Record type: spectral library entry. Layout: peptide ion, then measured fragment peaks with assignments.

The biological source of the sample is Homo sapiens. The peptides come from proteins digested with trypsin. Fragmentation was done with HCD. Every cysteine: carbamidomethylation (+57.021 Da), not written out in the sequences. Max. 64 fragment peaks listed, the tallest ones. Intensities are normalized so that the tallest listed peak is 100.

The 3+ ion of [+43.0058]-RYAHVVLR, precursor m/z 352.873
120.080|2; 129.102|5; 136.076|5 = immonium Y; 156.113|6; 157.108|2 = y1-H2O+; 158.092|9 = y1-NH3+; 171.149|8 = VV-CO internal; 175.119|55 = y1+;
181.108|2; 183.087|3; 185.165|10 = VL-CO internal; 199.144|8 = VV internal; 200.114|16 = b1+; 209.139|3 = HV-CO internal; 213.160|7 = VL internal; 228.170|2;
229.154|2; 237.133|2 = HV internal; 242.126|2; 244.165|3; 246.181|2; 250.640|5; 263.629|5; 264.145|4;
264.637|2; 271.176|25 = y2-NH3+; 272.143|41; 277.627|2 = b4-NH3++; 286.140|31 = b4++; 288.203|31 = y2+; 312.203|9 = y5++; 321.677|4;
335.182|10 = a2+; 335.674|4 = b5++; 338.537|4; 346.151|4 = b2-NH3+; 347.198|2 = parent-NH3+++; 347.721|2 = y6++; 362.193|4; 363.177|18 = b2+;
363.212|4; 370.244|7 = y3-NH3+; 374.181|2; 385.208|2 = b6++; 387.271|95 = y3+; 389.193|8; 391.208|9; 406.219|48 = a3+;
417.188|9 = b3-NH3+; 429.252|2 = y7++; 434.214|100 = b3+; 469.312|2 = y4-NH3+; 486.339|73 = y4+; 496.323|3; 500.271|3; 526.251|10;
527.284|2; 528.267|8; 541.331|2; 543.278|14 = a4+; 554.246|11 = b4-NH3+; 571.273|47 = b4+; 605.332|3; 623.398|6 = y5+
Match confidence: high